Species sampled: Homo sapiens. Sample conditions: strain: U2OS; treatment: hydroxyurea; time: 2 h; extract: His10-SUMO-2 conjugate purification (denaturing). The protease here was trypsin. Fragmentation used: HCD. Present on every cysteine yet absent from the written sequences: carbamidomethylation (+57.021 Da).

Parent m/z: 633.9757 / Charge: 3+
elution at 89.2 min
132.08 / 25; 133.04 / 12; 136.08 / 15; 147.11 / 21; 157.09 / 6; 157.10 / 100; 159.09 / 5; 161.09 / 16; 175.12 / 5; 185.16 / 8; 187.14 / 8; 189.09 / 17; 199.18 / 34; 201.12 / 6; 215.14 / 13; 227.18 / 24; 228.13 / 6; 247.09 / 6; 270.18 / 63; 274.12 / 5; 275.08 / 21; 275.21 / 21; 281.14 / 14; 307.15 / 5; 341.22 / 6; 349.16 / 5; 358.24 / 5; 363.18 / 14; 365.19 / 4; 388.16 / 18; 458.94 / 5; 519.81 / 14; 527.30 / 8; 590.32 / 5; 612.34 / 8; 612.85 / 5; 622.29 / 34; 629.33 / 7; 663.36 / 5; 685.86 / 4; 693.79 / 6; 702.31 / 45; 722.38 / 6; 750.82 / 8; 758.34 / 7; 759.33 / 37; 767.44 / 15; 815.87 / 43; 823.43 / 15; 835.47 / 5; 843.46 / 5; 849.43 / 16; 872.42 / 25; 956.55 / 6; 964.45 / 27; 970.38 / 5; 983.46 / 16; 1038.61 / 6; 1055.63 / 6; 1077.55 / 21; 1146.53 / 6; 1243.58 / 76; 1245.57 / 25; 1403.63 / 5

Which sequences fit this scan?
[+43.0058]-ILLNCPYCTFNADKK
Match probability: 99%

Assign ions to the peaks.
133.04 is immonium C(cam); 136.08 is immonium Y; 147.11 is y1; 157.10 is b1; 199.18 is LL-28 internal; 227.18 is LL internal; 228.13 is LN internal; 247.09 is NC-28 internal; 270.18 is b2; 275.08 is NC internal; 275.21 is y2; 341.22 is LLN internal; 388.16 is LNC internal; 622.29 is y10^2+; 693.79 is y11-17^2+; 702.31 is y11^2+; 722.38 is y6; 750.82 is y12-17^2+; 759.33 is y12^2+; 815.87 is y13^2+; 823.43 is y7; 872.42 is y14^2+; 983.46 is y8; 1146.53 is y9; 1243.58 is y10

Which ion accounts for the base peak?
The signal at m/z 157.10 corresponds to b1, namely the first residue (I), charge 1+.

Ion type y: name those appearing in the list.
y1, y2, y6, y7, y8, y9, y10, y11, y12, y13 and y14.

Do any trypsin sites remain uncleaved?
It contains 1, located after K14.

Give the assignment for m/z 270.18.
The peak at m/z 270.18 is assigned to b2, which represents the first 2 residues (IL), charge 1+.